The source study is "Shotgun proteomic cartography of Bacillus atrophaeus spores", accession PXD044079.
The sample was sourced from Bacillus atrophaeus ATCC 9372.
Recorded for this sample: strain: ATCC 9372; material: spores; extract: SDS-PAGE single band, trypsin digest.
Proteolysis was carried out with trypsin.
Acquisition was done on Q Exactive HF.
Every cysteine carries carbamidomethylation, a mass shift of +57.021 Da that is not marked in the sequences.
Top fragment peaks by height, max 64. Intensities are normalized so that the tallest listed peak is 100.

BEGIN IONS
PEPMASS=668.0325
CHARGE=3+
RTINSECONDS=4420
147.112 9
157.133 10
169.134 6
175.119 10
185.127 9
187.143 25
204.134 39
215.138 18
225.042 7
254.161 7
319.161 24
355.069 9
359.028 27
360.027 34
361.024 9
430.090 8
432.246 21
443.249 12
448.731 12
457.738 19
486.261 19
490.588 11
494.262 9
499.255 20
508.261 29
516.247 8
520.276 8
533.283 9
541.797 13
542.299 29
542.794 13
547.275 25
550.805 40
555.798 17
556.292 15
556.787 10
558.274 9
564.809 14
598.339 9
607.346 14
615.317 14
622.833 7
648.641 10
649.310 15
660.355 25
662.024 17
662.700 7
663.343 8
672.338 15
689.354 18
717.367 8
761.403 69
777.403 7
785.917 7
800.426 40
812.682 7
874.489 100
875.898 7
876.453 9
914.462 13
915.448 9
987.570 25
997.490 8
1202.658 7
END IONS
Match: TLRDEGKNTIITIDIDGK
Est. probability: 0.99
Modified residues: none
Monoisotopic mass: 2001.0742 Da
Mass error: +0.7 ppm
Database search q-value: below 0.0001
From protein: Large ribosomal subunit protein bL25 (rplY, A0ABM5M3G2)
Taxon: Bacillus atrophaeus
Identified fragments:
mz,ion
874.489,y(8)
761.403,y(7)
800.426,b(7)
204.134,y(2)
508.261,b(9)²⁺
660.355,y(6)
187.143,a(2)
547.275,y(5)
987.570,y(9)
319.161,y(3)
432.246,y(4)
499.255,b(9)-H2O²⁺
457.738,b(8)²⁺
486.261,b(4)
215.138,b(2)
662.024,precursor-H2O³⁺
555.798,b(10)-H2O²⁺
672.338,b(6)
556.292,b(10)-NH3²⁺
564.809,b(10)²⁺
615.317,b(5)
914.462,b(8)
443.249,int(ITID)
448.731,b(8)-H2O²⁺
147.112,y(1)
777.403,b(14)-NH3²⁺
785.917,b(14)²⁺
1202.658,y(11)